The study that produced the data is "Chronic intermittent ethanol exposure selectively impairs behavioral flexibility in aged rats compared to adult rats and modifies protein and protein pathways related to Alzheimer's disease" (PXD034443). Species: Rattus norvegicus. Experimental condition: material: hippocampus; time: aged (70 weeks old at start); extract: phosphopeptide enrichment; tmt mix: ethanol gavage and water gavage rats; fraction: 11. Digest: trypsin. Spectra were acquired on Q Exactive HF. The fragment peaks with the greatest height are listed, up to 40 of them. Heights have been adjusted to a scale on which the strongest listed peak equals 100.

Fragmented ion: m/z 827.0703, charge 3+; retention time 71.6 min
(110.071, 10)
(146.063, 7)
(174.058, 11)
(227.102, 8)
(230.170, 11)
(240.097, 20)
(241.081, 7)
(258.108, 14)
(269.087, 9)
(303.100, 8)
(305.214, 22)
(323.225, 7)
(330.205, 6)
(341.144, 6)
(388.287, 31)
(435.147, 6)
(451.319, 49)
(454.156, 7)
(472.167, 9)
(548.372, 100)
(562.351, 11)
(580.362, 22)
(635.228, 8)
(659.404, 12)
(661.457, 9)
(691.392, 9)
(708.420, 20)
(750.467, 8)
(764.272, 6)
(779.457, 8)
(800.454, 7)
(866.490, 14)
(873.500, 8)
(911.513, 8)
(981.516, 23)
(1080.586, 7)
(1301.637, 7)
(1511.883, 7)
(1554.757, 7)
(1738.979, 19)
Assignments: a1 (146.063), b1 (174.058), b2 (303.100), intact tag (305.214), y1 (451.319), y2-18 (562.351), y2 (580.362), PEK(tmtpro) internal (659.404), y3-17 (691.392), y3 (708.420), y4 (779.457), y5 (866.490), PEK(tmtpro)VD internal (873.500), y11-98^2+ (911.513), y6 (981.516), y7 (1080.586), b8-98 (1301.637), y10 (1738.979)
Call: (ac)-MEQET(ph)PEK(tmtpro)VDSAQEK(tmtpro)
Confidence in the match: 0.99
Mods: acetylation on the N-terminus, phosphorylation on T5, a TMTpro tag on K8 and a TMTpro tag on K15 | Elemental formula: C89[13C]14H170N21[15N]4O40PS | Precursor mass error: +1.8 ppm | Cleavages seen: 10 of 14 | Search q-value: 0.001 | Measured neutral mass: 2478.189 Da | Stretches of unproven order: Q3-T5, P6-K8